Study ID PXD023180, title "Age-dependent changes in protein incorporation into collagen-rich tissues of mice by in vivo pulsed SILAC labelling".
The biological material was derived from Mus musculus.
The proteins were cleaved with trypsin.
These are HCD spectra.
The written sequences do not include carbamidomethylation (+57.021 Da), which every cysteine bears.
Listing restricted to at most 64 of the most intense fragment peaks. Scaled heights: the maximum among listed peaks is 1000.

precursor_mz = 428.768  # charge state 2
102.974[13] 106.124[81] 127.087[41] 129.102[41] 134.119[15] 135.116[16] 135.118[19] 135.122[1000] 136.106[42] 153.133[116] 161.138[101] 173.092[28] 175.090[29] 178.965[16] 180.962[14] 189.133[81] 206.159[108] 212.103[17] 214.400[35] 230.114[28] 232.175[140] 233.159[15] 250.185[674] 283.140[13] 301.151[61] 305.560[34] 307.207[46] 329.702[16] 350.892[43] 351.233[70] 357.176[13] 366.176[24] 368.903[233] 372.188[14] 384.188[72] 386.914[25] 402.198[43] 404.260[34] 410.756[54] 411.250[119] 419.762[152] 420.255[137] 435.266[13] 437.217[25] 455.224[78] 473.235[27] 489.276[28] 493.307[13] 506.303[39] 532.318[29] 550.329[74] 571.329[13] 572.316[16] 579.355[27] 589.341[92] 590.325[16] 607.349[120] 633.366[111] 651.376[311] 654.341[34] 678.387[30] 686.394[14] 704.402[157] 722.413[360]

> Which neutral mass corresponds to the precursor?
855.521 Da, which is the difference m/z − 1.00728 multiplied by 2.

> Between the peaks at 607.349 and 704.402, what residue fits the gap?
Spacing 97.053 -> proline (P), residue mass 97.053.

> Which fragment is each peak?
153.133 is y1 +K[Label:13C(6)], 250.185 is y2 +P, 351.233 is y3 +T, 493.307 is y5 +AA, 550.329 is y6 +G, 651.376 is y7 +T, 722.413 is y8 +A, 206.159 is b2 +K[Label:13C(6)]A, 307.207 is b3 +T, 435.266 is b5 +GA, 506.303 is b6 +A, 607.349 is b7 +T, 704.402 is b8 +P, 135.122 is y1-18, 136.106 is y1-17, 232.175 is y2-18, 233.159 is y2-17, 404.260 is y4-18, 532.318 is y6-18, 633.366 is y7-18, 189.133 is b2-17, 489.276 is b6-17, 589.341 is b7-18, 590.325 is b7-17, 686.394 is b8-18, 579.355 is a7, 419.762 is parent-18^2+, 420.255 is parent-17^2+, 173.092 is int AT, 212.103 is int ATG-18, 230.114 is int ATG, 301.151 is int ATGA

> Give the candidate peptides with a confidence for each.
  K[Label:13C(6)]ATGAATPK[Label:13C(6)]: firm

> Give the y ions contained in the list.
y1, y2, y3, y5, y6, y7 and y8.

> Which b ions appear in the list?
b2, b3, b5, b6, b7 and b8.

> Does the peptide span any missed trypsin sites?
No missed cleavages.

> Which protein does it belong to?
Histone H1.2 (H1-2, P15864), residues 140 to 148 (not unique: other genes encoding it, 1).